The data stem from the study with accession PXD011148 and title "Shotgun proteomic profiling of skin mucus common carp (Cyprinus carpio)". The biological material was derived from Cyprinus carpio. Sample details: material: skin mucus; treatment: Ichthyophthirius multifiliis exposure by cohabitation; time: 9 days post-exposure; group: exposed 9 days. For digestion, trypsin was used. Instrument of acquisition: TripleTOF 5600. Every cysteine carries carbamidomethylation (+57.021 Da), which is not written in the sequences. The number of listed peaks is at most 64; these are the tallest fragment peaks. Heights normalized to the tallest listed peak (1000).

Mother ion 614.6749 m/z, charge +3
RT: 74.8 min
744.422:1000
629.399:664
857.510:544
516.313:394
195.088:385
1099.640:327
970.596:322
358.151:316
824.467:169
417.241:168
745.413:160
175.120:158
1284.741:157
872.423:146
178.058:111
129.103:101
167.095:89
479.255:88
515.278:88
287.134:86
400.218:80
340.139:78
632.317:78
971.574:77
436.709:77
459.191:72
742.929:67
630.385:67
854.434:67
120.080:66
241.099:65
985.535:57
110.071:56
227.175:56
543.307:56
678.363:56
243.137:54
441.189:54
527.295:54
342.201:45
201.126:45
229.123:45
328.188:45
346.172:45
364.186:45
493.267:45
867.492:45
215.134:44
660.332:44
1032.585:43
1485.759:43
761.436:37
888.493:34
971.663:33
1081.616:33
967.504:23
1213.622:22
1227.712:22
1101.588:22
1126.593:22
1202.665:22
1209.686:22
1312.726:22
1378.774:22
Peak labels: 110.071 is immonium H, 167.095 is a2, 175.120 is y1, 195.088 is b2, 227.175 is internal-II, 287.134 is y2-NH3, 328.188 is internal-DIV, 340.139 is b3-H2O, 342.201 is internal-IID, 346.172 is internal-YTV-H2O, 358.151 is b3, 364.186 is internal-YTV, 400.218 is y3-NH3, 417.241 is y3, 436.709 is b8^2+, 441.189 is b4-H2O, 459.191 is b4, 493.267 is b9^2+, 516.313 is y4, 629.399 is y5, 742.929 is y13^2+, 744.422 is y6, 824.467 is y14^2+, 857.510 is y7, 872.423 is b8, 967.504 is b9-H2O, 970.596 is y8, 1081.616 is y9-H2O, 1099.640 is y9, 1213.622 is b11, 1227.712 is y10, 1284.741 is y11
Best hit: GHYTVGKEIIDIVLER (firm, 99%)
PTMs: none
Chemical formula: C83H136N22O25
Calculated monoisotopic mass: 1841.0047 Da
Bond coverage: 13 of 15